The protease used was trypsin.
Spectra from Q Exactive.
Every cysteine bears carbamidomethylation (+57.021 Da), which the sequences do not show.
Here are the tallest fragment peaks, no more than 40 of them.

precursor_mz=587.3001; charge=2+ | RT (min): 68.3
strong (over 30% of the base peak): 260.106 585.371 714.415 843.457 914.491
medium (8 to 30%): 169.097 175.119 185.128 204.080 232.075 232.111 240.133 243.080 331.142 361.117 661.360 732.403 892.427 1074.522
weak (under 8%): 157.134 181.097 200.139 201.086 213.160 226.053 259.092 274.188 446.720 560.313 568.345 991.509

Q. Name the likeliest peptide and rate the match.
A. VCAEEPTLVR
Match confidence: secure, 99%
Competing matches: none close

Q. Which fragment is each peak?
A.
  914.49 y8
  585.37 y5
  843.46 y7
  714.42 y6
  260.11 b2
  175.12 y1
  204.08 internal CA-28
  232.11 a2
  361.12 internal CAE
  232.08 internal CA
  331.14 b3
  1074.52 y9
  568.35 y5-17
  213.16 internal LV
  274.19 y2
  201.09 internal AE
  259.09 internal EE

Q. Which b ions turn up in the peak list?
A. b2 and b3.

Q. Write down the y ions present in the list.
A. y1, y2, y5, y6, y7, y8 and y9.

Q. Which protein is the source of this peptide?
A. 3,4-dihydroxy-2-butanone 4-phosphate synthase (ribB, Q9HWX4), residues 243 to 252.

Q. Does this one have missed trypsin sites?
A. Count: 0.